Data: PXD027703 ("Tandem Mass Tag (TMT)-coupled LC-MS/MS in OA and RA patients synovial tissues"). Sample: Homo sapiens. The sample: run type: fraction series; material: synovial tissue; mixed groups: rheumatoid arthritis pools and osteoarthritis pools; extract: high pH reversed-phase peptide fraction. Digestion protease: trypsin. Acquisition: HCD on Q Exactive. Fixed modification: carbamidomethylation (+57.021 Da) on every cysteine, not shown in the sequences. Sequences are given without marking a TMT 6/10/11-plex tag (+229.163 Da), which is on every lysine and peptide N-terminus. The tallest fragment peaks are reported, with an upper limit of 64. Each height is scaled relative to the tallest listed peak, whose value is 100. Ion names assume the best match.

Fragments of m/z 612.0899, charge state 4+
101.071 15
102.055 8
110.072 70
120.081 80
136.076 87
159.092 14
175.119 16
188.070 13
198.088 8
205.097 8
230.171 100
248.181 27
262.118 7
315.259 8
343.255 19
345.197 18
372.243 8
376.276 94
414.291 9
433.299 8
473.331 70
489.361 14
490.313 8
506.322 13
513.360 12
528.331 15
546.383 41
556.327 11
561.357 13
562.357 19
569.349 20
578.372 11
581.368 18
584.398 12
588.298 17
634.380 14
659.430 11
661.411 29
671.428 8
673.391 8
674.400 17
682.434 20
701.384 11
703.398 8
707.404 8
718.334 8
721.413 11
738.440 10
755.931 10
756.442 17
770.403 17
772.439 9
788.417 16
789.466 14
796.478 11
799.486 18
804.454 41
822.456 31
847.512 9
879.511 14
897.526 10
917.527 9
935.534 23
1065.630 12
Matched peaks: imm(E) 102.055; imm(F) 120.081; imm(Y) 136.076; imm(W) 159.092; cleaved tag 230.171; b1 345.197; y1 376.276; y3 578.372; y6^2+ 581.368; b3 588.298; a4 673.391; y8^2+ 674.400; b4 701.384; y4 707.404; y9^2+ 755.931; b5-H2O 770.403; b5 788.417
ID: N[+0.9840]WGLSFYADKPETTK
Conf.: 0.99
Competing matches: n/a
Monoisotopic mass: 2444.3196 Da
Error: +4.4 ppm
Explained intensity: 40%
Protein match: Alpha-1-acid glycoprotein 2 (ORM2, P19652)
Protein's organism: Homo sapiens
Measured neutral mass: 2444.330 Da